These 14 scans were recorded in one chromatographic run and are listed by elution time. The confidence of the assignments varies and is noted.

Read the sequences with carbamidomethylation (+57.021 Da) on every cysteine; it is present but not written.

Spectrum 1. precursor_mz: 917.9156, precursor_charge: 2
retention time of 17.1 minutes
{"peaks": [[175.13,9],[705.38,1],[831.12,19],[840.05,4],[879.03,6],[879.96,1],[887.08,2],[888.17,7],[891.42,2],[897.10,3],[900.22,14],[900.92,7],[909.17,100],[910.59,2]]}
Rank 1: SGNYGAYRGGENRYDR - tentative, 60%
Annotation: y1 (175.13), y5-H2O (705.38), b15²⁺ (831.12), y7-H2O (891.42), p-H2O²⁺ (909.17)

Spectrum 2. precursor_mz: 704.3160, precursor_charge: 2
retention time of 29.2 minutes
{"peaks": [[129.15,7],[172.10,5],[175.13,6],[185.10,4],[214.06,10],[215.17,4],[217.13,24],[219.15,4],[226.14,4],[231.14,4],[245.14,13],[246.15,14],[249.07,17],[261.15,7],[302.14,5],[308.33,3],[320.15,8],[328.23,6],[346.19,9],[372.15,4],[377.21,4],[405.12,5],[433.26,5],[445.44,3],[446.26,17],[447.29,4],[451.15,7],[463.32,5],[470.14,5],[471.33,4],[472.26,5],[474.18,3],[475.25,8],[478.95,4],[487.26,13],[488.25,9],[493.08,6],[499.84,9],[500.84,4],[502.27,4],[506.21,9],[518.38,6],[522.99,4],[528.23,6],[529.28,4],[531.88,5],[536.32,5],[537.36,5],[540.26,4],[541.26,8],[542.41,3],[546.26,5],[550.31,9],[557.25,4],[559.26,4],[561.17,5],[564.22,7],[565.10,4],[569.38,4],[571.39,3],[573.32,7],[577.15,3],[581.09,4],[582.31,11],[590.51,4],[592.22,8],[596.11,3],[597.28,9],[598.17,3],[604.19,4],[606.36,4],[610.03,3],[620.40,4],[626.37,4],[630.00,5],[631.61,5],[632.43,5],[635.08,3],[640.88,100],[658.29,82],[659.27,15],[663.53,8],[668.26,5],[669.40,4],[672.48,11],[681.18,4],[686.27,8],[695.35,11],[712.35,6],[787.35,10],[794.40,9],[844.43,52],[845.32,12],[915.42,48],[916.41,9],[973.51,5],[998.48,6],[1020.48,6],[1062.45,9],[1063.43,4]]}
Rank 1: MLTM[+15.9949]AGEPDAEAR - confident, 99%
Intensity explained: 42%; Backbone bonds with an ion: 9 of 12; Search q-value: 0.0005; Order not shown by the fragments: M1-L2, P8-D9, A10-E11
Annotation: y1 (175.13), a2 (217.13), b2 (245.14), y2 (246.15), b3-H2O (328.23), b3 (346.19), y4 (446.26), y4+i (447.29), b4-H2O (475.25), a5 (536.32), b5-H2O (546.26), b5 (564.22), y11²⁺ (582.31), y6 (658.29), y6+i (659.27), p-H2O²⁺ (695.35), y7 (787.35), y8 (844.43), y8+i (845.32), y9 (915.42), y9+i (916.41), y10 (1062.45), y10+i (1063.43)

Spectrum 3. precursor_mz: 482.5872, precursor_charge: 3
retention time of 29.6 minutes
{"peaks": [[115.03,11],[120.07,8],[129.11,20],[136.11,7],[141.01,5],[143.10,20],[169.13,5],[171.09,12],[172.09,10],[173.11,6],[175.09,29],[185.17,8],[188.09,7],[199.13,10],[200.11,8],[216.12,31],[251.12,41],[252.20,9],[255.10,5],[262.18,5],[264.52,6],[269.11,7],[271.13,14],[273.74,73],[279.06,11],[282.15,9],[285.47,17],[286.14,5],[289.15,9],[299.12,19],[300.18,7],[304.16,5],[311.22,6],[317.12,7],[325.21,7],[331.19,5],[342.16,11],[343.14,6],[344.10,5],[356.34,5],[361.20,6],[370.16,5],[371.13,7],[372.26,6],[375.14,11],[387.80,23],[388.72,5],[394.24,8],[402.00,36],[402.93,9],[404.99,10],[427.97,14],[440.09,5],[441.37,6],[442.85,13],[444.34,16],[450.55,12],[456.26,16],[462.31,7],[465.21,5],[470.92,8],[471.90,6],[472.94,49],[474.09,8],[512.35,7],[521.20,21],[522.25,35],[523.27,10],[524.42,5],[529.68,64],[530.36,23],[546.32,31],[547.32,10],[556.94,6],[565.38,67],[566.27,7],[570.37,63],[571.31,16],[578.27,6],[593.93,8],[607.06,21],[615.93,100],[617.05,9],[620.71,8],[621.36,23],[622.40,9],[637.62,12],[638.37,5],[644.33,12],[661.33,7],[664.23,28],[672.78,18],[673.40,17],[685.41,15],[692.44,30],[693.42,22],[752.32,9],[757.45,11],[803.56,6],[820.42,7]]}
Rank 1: TNTANGLLDGTGRR - confident, 99%
Intensity explained: 37%; Backbone bonds with an ion: 9 of 13; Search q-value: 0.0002; Order not shown by the fragments: A4-N5, G10-R13
Annotation: y1 (175.09), a2 (188.09), b2-NH3 (199.13), b2 (216.12), y5²⁺ (273.74), a3 (289.15), b3-H2O (299.12), b3 (317.12), y7²⁺ (387.80), y8²⁺ (444.34), y9²⁺ (472.94), y10²⁺ or b11²⁺ (529.68), y5 (546.32), y5+i (547.32), y11²⁺ (565.38), y12²⁺ (615.93), y6 (661.33), y13²⁺ (672.78)

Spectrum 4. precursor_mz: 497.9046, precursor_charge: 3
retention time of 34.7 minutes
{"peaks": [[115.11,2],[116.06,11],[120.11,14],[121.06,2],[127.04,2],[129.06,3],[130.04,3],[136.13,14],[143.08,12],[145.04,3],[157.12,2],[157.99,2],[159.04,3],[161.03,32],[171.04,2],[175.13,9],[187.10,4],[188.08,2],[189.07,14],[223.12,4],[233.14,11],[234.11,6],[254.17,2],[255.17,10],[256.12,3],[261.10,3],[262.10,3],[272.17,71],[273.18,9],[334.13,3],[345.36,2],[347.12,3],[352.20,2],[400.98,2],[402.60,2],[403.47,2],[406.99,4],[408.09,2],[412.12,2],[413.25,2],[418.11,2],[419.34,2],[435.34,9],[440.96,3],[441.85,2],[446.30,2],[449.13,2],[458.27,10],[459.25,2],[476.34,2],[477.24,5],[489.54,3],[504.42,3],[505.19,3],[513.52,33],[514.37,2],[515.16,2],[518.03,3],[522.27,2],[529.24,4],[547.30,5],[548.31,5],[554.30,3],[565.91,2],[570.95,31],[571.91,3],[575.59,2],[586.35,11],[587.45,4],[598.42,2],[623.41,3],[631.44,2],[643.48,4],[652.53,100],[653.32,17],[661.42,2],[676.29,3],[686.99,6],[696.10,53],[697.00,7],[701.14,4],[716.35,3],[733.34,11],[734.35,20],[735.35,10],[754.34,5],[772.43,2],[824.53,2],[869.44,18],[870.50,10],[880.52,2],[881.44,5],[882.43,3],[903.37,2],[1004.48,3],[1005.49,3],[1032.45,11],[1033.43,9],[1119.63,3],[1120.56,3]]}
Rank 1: TSYDRPWGAGEPR - confident, 99%
Intensity explained: 60%; Backbone bonds with an ion: 11 of 12; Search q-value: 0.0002; Order not shown by the fragments: G10-E11
Annotation: imm(Y) (136.13), imm(W) (159.04), a2 (161.03), b2-H2O (171.04), y1 (175.13), b2 (189.07), y2-H2O (254.17), y2-NH3 (255.17), y2 (272.17), b3-H2O (334.13), b3 (352.20), y8²⁺ (435.34), b4-H2O (449.13), y4 (458.27), y4+i (459.25), y9²⁺ (513.52), y5 (529.24), y10²⁺ (570.95), y6 (586.35), y6+i (587.45), b5 (623.41), y11²⁺ (652.53), y12²⁺ (696.10), y7-H2O (754.34), y7 (772.43), y8 (869.44), y8+i (870.50)

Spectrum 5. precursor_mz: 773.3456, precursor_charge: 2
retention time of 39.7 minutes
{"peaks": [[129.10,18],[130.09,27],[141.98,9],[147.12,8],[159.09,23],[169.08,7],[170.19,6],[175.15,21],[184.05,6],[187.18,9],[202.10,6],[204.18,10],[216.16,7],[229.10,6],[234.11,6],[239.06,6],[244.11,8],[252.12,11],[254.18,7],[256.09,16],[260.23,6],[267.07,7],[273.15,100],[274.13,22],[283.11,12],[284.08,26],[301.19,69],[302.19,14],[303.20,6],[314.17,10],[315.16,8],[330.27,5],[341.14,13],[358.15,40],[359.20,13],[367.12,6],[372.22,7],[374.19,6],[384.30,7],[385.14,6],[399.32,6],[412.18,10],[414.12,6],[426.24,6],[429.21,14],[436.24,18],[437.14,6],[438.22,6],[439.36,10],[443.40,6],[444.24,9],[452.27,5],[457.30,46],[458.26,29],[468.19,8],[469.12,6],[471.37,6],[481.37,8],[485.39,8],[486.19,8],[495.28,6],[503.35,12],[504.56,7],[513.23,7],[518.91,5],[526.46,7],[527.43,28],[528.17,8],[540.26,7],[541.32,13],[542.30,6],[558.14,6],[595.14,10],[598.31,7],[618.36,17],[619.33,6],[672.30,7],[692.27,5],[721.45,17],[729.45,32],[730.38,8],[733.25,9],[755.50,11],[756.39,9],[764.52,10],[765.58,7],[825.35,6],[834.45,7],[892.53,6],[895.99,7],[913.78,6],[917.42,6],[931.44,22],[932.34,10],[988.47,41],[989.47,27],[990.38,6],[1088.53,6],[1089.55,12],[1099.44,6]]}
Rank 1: NWGAEGPTDDENIK - confident, 99%
Intensity explained: 51%; Backbone bonds with an ion: 12 of 13; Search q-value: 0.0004; Order not shown by the fragments: N1-W2
Annotation: y1-H2O (129.10), y1-NH3 (130.09), y1 (147.12), imm(W) (159.09), y2 (260.23), a2 (273.15), b2-H2O (283.11), b2-NH3 (284.08), b2 (301.19), a3 (330.27), b3-NH3 (341.14), b3 (358.15), b3+i (359.20), y3 (374.19), b4-NH3 (412.18), b4 (429.21), y8-H2O²⁺ (457.30), y4-H2O (485.39), y4 (503.35), b5-H2O (540.26), b5-NH3 (541.32), b5-NH3+i (542.30), b6-NH3 (598.31), y5 (618.36), y5+i (619.33), y6 (733.25), p-H2O²⁺ (764.52), y7 (834.45), y8 (931.44), y8+i (932.34), y9 (988.47), y9+i (989.47), y10-H2O (1099.44)

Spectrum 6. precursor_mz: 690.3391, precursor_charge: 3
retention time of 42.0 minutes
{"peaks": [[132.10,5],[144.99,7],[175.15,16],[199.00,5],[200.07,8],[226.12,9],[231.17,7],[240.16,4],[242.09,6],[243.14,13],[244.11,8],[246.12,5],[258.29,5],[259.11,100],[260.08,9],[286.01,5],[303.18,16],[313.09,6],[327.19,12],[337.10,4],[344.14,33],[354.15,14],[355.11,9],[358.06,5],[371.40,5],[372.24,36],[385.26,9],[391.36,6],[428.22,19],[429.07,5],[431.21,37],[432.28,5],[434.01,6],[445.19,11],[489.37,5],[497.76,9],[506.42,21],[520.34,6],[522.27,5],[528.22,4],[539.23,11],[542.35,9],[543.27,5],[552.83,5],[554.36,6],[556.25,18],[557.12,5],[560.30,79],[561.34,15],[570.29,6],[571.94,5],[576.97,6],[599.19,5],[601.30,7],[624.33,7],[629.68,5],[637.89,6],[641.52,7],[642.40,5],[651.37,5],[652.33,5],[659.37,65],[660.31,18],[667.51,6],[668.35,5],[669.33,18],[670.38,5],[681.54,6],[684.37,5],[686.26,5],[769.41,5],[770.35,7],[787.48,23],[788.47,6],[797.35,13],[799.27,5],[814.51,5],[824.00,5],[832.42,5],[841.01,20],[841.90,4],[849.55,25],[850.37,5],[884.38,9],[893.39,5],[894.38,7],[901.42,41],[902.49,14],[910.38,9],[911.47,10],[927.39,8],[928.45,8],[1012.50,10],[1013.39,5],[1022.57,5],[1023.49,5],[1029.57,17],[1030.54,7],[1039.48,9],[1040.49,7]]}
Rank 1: SGNLPTNDQIQNQVEQQR - confident, 99%
Intensity explained: 53%; Backbone bonds with an ion: 13 of 17; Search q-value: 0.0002; Order not shown by the fragments: S1-G2, P5-T6, N7-Q9
Annotation: b2 (144.99), y1 (175.15), a3 (231.17), b3-NH3 (242.09), b3 (259.11), y2 (303.18), b4-H2O (354.15), b4 (372.24), y3 (431.21), y3+i (432.28), a6 or y4-H2O (542.35), y4 (560.30), y4+i (561.34), b6 (570.29), y9²⁺ (571.94), y5 (659.37), y5+i (660.31), y6-H2O (769.41), y6 (787.48), y6+i (788.47), y14²⁺ (849.55), b16²⁺ or y7-NH3 (884.38), y7 (901.42), y7+i (902.49), b9-NH3 (910.38), b9 (927.39), y8-NH3 (1012.50), y8-NH3+i (1013.39), y8 (1029.57), y8+i (1030.54)

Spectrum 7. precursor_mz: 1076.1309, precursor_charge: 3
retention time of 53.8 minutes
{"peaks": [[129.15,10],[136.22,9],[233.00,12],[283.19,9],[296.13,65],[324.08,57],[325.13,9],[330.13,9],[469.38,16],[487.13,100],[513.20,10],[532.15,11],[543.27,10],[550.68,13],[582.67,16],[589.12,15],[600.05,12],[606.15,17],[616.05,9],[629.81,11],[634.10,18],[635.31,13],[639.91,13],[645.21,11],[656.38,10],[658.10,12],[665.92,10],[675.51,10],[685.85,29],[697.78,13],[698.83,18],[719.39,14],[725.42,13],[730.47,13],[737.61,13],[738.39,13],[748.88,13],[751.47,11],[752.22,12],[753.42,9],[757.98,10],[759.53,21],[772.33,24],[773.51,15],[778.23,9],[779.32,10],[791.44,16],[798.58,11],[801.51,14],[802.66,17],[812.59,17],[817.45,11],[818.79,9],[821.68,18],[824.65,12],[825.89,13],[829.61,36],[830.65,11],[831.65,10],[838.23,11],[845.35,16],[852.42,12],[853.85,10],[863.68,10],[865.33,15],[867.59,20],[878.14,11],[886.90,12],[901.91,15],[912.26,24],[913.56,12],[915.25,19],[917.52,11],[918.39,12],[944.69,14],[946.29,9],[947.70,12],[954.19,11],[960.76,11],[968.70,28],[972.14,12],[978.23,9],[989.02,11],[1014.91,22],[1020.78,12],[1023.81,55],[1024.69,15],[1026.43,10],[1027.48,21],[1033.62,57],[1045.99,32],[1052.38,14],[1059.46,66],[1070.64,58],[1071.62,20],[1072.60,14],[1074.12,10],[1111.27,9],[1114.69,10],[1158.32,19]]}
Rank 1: CYYFYDPATPCNKREPGSGCSAIGGENR - fairly confident, 90%
Intensity explained: 21%; Backbone bonds with an ion: 8 of 27; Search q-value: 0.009; Order not shown by the fragments: C1-Y2, Y5-D6, P7-A8, P10-A22, G24-R28
Annotation: a2 (296.13), b2 (324.08), b3 (487.13), y5 (532.15), b4 (634.10), y6 (645.21), b6 (912.26), y19²⁺ (1023.81), y20²⁺ (1074.12), y22²⁺ (1158.32)

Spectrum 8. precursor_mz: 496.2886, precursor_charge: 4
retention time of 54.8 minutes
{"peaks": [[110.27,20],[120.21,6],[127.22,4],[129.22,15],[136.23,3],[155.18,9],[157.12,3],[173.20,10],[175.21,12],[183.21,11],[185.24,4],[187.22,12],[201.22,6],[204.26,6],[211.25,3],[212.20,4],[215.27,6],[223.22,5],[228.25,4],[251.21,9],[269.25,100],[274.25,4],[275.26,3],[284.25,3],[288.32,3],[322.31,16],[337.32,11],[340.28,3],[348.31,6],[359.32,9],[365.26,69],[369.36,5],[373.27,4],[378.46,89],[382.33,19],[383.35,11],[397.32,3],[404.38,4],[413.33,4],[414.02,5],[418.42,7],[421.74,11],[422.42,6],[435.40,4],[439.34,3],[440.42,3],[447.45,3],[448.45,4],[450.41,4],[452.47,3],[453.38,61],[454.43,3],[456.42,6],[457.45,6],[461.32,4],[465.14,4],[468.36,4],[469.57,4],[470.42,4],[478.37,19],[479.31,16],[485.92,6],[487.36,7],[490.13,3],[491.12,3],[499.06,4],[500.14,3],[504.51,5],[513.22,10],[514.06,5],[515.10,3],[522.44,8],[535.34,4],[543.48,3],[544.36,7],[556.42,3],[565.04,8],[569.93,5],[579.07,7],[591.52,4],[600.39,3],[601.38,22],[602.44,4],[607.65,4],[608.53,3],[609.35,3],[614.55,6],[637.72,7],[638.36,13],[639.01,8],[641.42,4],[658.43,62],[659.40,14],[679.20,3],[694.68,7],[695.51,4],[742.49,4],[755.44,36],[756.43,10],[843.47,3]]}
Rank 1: VKKGDTLTLSLAPGGGQAIR - confident, 99%
Intensity explained: 29%; Backbone bonds with an ion: 13 of 19; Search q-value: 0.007; Order not shown by the fragments: V1-K2, K3-G4, D5-L7, L9-S10, L11-A12
Annotation: y1 (175.21), b2 (228.25), y2 (288.32), y3 (359.32), y8²⁺ (378.46), b4 (413.33), y4 (487.36), b10²⁺ (522.44), y5 (544.36), y6 (601.38), y6+i (602.44), y7 (658.43), y7+i (659.40), b7 (742.49), y8 (755.44), y8+i (756.43), b8 (843.47)

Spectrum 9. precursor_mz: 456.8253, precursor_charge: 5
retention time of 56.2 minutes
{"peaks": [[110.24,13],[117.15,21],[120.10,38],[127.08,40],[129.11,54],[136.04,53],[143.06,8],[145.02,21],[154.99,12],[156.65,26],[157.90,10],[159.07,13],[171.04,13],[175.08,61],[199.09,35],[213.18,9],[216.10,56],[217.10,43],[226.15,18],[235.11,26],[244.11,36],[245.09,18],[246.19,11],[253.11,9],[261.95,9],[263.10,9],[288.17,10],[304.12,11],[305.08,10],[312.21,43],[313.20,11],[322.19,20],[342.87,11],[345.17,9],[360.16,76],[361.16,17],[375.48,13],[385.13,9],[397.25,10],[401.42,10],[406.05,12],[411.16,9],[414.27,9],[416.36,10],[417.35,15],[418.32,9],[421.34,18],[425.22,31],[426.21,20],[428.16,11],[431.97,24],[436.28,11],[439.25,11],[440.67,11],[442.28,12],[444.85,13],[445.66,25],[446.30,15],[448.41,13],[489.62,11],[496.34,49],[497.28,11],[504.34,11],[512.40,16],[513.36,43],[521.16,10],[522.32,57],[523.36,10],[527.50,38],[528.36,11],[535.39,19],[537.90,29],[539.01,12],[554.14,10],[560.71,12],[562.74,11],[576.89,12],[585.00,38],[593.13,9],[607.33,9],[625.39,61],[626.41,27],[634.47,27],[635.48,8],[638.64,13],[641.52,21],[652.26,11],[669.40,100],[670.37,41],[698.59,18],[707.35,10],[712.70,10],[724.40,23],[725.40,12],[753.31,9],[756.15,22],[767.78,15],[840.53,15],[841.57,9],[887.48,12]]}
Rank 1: SGPFDPKQFHDHYVEALHR - confident, 99%
Intensity explained: 24%; Backbone bonds with an ion: 9 of 18; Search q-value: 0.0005; Order not shown by the fragments: S1-G2, P3-P6, K7-H12
Annotation: imm(F) (120.10), b2-H2O (127.08), imm(Y) (136.04), b2 (145.02), y1 (175.08), y2 (312.21), y3 (425.22), y4 (496.34), y4+i (497.28), y5-H2O (607.33), y5 (625.39), y5+i (626.41), y6 (724.40), y6+i (725.40), y13²⁺ (840.53), y7 (887.48)

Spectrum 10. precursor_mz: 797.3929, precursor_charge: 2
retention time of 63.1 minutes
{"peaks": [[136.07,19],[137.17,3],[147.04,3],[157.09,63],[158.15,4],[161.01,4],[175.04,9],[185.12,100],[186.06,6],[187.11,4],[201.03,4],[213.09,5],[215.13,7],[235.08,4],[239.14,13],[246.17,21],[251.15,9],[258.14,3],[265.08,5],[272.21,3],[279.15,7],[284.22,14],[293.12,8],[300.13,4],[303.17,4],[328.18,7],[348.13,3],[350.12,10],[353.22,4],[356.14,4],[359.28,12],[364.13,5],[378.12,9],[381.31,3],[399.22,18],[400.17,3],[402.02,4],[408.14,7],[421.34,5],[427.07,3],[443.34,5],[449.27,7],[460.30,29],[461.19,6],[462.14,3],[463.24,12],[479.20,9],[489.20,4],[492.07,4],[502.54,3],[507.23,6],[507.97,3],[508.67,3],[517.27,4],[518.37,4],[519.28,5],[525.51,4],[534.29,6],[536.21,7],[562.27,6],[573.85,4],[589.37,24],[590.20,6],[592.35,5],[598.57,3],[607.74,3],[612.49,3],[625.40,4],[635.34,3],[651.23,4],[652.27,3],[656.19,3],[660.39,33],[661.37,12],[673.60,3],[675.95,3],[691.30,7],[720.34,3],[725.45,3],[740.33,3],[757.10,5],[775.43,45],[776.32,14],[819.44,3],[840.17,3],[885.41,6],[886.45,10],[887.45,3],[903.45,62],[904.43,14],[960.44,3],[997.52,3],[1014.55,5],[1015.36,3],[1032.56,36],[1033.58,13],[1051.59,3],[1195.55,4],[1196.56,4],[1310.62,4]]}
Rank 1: ALVDYEQDAETIAR - confident, 99%
Intensity explained: 67%; Backbone bonds with an ion: 12 of 13; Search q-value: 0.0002; Order not shown by the fragments: A1-L2
Annotation: imm(Y) (136.07), a2 or y1-H2O (157.09), y1 (175.04), b2 (185.12), y2 (246.17), b3 (284.22), y3 (359.28), b4-H2O (381.31), b4 (399.22), b4+i (400.17), y4 (460.30), y4+i (461.19), a5 (534.29), b5 (562.27), y5 (589.37), y5+i (590.20), y6 (660.39), y6+i (661.37), b6 (691.30), y7 (775.43), y7+i (776.32), b7 (819.44), y8-H2O (885.41), y8-NH3 (886.45), y8-NH3+i (887.45), y8 (903.45), y8+i (904.43), y9-H2O (1014.55), y9-H2O+i (1015.36), y9 (1032.56), y9+i (1033.58), y10 (1195.55), y10+i (1196.56), y11 (1310.62)

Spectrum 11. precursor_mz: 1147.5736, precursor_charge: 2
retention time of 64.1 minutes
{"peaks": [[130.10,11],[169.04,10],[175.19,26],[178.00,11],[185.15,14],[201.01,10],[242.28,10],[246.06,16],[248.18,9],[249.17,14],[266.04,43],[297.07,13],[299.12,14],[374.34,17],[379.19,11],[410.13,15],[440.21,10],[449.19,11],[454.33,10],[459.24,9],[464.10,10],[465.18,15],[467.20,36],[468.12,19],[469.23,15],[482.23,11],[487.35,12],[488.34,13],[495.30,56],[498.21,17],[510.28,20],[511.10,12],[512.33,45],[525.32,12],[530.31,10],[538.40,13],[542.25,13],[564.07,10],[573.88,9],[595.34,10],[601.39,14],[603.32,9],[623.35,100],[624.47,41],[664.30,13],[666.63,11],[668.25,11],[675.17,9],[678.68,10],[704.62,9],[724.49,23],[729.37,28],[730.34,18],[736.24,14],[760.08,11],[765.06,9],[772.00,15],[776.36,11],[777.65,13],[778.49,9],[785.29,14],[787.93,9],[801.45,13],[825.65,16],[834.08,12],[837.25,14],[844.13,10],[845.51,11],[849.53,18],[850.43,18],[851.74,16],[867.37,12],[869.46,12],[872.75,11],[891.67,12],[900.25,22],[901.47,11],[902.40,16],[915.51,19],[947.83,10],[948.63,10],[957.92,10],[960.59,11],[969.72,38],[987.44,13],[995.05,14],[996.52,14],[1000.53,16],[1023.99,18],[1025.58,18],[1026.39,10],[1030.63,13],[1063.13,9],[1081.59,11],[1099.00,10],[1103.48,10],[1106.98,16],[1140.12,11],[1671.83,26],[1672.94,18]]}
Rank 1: IMIHQPSGGAQGMAADIEIQAR - confident, 99%
Intensity explained: 24%; Backbone bonds with an ion: 9 of 21; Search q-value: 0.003; Order not shown by the fragments: I1-H4, S7-A14, A15-D16, I17-E18
Annotation: y1 (175.19), y2 (246.06), y3 (374.34), y4 (487.35), b4 (495.30), a5 (595.34), b5 (623.35), b5+i (624.47), y6 (729.37), y16²⁺ (787.93), y8 (915.51), y17 (1671.83), y17+i (1672.94)

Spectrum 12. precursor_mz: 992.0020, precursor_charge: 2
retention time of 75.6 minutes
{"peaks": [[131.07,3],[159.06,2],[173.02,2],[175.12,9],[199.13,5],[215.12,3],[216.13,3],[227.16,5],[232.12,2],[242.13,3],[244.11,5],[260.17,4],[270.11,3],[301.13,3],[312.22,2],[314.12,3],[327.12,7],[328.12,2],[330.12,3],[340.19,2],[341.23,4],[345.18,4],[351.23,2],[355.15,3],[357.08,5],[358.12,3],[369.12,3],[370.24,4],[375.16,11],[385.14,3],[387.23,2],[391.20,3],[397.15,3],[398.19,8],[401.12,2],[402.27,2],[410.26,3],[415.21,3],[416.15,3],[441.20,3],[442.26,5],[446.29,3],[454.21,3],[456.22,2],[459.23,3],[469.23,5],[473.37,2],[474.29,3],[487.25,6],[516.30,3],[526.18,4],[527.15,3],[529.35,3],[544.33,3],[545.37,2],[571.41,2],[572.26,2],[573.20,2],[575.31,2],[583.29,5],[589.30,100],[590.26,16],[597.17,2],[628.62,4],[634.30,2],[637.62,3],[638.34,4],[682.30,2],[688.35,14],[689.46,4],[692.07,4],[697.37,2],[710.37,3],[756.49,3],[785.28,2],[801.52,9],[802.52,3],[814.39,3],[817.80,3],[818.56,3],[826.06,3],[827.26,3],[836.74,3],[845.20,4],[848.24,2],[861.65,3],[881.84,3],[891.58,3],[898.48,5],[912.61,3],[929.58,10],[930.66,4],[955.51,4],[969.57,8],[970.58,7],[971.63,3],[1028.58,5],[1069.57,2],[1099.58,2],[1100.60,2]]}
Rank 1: GWTAAGGPADAVQLVPTTDR - confident, 99%
Intensity explained: 51%; Backbone bonds with an ion: 12 of 19; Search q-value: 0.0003; Order not shown by the fragments: G1-W2, G7-D10, P16-T17, T18-D19
Annotation: imm(W) (159.06), y1 (175.12), a2 (216.13), b2 (244.11), b3-H2O (327.12), b3 (345.18), y3 (391.20), b4-H2O (398.19), a5 (459.23), b5-H2O (469.23), b5 (487.25), a6 (516.30), b6-H2O (526.18), b6 (544.33), y5-NH3 (572.26), b7-H2O (583.29), y5 (589.30), y5+i (590.26), y6 (688.35), y6+i (689.46), y7 (801.52), y7+i (802.52), y8 (929.58), y8+i (930.66), b11 (955.51), y9 (1028.58), y10 (1099.58)

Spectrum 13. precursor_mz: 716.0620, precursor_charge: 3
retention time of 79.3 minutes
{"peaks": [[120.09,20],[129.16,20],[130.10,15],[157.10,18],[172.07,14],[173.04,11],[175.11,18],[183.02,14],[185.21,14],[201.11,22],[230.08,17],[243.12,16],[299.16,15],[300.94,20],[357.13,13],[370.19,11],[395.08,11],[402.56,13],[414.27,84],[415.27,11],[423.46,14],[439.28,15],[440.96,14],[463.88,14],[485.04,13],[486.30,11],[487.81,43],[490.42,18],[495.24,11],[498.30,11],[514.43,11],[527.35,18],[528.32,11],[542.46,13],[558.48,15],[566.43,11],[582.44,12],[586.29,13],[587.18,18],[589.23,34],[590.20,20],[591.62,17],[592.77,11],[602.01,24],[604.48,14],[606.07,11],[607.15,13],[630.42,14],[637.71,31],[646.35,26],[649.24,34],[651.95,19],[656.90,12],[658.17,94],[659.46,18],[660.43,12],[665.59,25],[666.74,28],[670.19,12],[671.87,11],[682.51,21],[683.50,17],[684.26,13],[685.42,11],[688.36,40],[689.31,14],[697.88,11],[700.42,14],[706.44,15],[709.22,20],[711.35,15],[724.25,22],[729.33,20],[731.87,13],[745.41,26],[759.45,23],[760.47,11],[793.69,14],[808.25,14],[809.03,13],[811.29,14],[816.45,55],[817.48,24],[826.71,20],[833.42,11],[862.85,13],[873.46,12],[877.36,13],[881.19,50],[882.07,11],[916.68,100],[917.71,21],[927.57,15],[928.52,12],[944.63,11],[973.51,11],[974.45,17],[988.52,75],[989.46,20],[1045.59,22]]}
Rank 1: VRYAVVGAGDITQSAMLPGIK - confident, 99%
Intensity explained: 26%; Backbone bonds with an ion: 10 of 20; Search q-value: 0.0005; Order not shown by the fragments: V1-V5, A8-G9, Q13-S14, A15-M16, P18-K21
Annotation: y2-NH3 (243.12), y3-H2O (299.16), y4 (414.27), y4+i (415.27), y5 (527.35), b5 (589.23), b12²⁺ (602.01), y12²⁺ (637.71), b6 (688.36), b6+i (689.31), y7 (729.33), b7 (745.41), y8 or b8 (816.45), b9 (873.46), b10 (988.52), b10+i (989.46), y10 (1045.59)

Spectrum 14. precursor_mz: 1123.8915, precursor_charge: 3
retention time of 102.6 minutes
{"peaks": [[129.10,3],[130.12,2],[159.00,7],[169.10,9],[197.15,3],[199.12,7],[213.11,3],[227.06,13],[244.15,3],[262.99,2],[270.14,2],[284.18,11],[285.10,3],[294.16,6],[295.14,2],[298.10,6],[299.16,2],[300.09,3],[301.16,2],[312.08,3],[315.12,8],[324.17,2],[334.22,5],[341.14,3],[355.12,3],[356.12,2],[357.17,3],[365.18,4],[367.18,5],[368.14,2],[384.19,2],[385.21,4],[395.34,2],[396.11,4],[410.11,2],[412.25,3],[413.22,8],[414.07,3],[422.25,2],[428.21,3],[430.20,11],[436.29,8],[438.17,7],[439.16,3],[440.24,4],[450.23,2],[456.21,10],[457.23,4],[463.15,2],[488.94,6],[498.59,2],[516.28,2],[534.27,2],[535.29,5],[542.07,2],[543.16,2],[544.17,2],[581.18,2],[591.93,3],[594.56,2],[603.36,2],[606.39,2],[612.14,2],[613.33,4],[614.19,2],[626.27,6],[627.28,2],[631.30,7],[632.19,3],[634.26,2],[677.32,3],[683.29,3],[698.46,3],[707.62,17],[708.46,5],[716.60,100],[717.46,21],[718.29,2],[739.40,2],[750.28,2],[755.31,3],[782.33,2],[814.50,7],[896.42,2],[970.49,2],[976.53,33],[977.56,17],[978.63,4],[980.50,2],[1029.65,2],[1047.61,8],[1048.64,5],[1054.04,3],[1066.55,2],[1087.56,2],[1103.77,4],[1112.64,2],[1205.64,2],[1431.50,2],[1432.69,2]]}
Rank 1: YLGPEAPEETLLWQDPVPEGTAPSDAAVAAFK - fairly confident, 90%
Intensity explained: 46%; Backbone bonds with an ion: 13 of 31; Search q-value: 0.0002; Order not shown by the fragments: Y1-G3, P4-A6, P7-T10, L11-V17, P18-E19, G20-T21, S24-A26, F31-K32
Annotation: y1-H2O (129.10), y2 (294.16), b3 (334.22), y3 (365.18), b4-H2O (413.22), b4-H2O+i (414.07), y4 (436.29), y9²⁺ (440.24), y5 (535.29), y6 (606.39), b6-H2O (613.33), b6-H2O+i (614.19), b6 (631.30), b6+i (632.19), y15-H2O²⁺ (707.62), y15²⁺ (716.60), y10 (976.53), y10+i (977.56), y11 (1047.61), y11+i (1048.64), b10 (1087.56), y13 (1205.64)

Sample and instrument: The study covers Rhizobium sp. Leaf68 and Sphingomonas sp. Leaf257. Cell pellets lysed in urea with sonication, reduced, alkylated, trypsin digested, C18 desalted; analysed by nanoUPLC on Orbitrap Fusion Tribrid, 3% ACN/0.1% FA resolubilization. The protease used was trypsin. Data were collected with HCD fragmentation on Orbitrap Fusion. Expect fragment mass errors of up to 0.5 m/z.